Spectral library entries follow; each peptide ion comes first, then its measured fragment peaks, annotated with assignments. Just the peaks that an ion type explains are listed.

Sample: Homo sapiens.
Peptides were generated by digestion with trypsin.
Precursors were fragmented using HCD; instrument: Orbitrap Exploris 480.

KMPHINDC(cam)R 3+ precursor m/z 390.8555
175.12,1498 = y1
239.12,915 = b4-NH3^2
243.12,736 = b2-NH3
247.63,678 = b4^2
304.17,1033 = b5^2
318.12,669 = y2-NH3
335.15,10000 = y2
366.16,718 = MPH internal
407.69,6470 = y6^2
450.17,699 = y3
456.21,3314 = y7^2
477.23,1658 = b4-NH3
480.22,1709 = HIND internal
494.25,893 = b4
547.19,789 = y4-NH3
564.22,6063 = y4
660.28,601 = y5-NH3
677.31,5647 = y5
814.37,2203 = y6
Confidence in the match: 99%

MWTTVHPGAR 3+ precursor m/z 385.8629
129.07,1337 = GA internal
159.09,4243 = imm(W)
175.12,3135 = y1
226.12,1087 = PGA internal
237.13,1088 = VH internal
269.15,2673 = y5^2
290.13,2688 = a2
303.18,1088 = y3
400.23,10000 = y4
537.29,3005 = y5
636.35,1200 = y6
737.41,1321 = y7
Confidence in the match: 99%

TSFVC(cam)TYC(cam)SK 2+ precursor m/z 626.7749
120.08,10000 = imm(F)
129.10,1713 = y1-H2O
133.04,1318 = imm(C(cam))
136.07,470 = imm(Y)
147.11,453 = y1
161.09,1750 = a2
171.08,554 = b2-H2O
189.09,1804 = b2
207.11,851 = SF-CO internal
219.15,3025 = FV-CO internal
234.15,864 = y2
235.11,825 = SF internal
247.15,505 = FV internal
260.11,601 = VC(cam) internal
318.15,4561 = b3-H2O
336.16,813 = b3
394.18,3750 = y3
425.15,936 = C(cam)TY internal
658.29,2014 = y5
800.31,683 = y6-H2O
818.32,7417 = y6
917.39,3738 = y7
1064.46,1449 = y8
Confidence in the match: 90%

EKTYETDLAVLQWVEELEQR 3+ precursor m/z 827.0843
136.08,3364 = imm(Y)
159.09,6116 = imm(W)
175.12,2286 = y1
242.15,2395 = LQ internal
303.18,2582 = y2
432.22,3097 = y3
545.31,4189 = y4
674.35,4050 = y5
803.39,10000 = y6
902.46,8967 = y7
1051.50,3055 = b9
1088.55,7761 = y8
1150.57,5383 = b10
Confidence in the match: 98%